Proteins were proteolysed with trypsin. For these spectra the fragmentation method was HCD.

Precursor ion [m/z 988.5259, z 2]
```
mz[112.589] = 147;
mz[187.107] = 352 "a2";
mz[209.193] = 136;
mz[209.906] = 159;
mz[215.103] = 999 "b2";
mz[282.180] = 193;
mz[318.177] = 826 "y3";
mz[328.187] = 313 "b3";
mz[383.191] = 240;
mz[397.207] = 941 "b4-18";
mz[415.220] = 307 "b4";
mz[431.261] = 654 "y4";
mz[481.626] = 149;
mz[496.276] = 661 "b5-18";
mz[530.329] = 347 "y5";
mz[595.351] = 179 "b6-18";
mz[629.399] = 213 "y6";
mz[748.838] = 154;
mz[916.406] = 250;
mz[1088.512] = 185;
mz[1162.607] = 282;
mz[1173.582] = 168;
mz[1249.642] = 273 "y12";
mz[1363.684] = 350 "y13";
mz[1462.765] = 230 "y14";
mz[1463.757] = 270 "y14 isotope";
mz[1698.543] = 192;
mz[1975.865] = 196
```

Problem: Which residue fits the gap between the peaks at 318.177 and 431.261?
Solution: The step is 113.084; leucine or isoleucine (L/I) has residue mass 113.084 and matches it.

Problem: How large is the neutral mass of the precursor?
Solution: 1975.037 Da. Working: subtract the proton mass 1.00728 from the m/z, then multiply by 2.

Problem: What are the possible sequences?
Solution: DVLSVVNSGGQYQVVIGNK, probability 0.99

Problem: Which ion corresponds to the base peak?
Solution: You are looking at b2 at m/z 215.103, which corresponds to the first 2 residues (DV), charge 1+.

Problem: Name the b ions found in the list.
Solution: b2, b3 and b4.

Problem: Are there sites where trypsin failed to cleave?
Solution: No missed sites.

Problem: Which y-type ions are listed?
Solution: y3, y4, y5, y6, y12, y13 and y14.